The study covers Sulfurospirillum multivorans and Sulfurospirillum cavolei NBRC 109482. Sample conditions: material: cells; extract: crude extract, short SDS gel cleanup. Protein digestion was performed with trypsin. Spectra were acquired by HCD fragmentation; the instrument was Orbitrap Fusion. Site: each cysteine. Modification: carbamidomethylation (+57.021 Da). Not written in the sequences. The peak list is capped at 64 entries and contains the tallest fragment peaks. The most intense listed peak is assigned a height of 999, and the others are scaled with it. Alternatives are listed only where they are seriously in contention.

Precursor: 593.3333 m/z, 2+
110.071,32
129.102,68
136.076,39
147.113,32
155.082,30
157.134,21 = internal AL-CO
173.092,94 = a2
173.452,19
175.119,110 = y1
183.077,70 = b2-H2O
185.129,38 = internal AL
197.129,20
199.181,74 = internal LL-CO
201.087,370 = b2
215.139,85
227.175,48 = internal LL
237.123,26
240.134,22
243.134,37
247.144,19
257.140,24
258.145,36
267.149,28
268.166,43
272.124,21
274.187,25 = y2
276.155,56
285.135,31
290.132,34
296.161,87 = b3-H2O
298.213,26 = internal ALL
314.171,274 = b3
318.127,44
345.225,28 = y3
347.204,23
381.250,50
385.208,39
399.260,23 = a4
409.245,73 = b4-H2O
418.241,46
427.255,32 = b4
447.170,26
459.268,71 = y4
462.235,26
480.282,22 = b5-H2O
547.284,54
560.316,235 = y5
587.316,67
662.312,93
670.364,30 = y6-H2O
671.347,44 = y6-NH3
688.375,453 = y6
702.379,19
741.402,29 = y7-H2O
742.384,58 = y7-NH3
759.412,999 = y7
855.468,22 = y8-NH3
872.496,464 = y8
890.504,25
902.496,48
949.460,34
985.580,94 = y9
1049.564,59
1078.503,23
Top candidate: EALLAQTNAVR - 99%
PTMs: none | Chemical formula: C50H88N16O17 | Theoretical neutral mass: 1184.6513 Da | Explained intensity: 74% | Bond coverage: 9 of 10 | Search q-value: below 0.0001 | Species: Sulfurospirillum multivorans | Neutral mass: 1184.652 Da | Order not shown by the fragments: E1-A2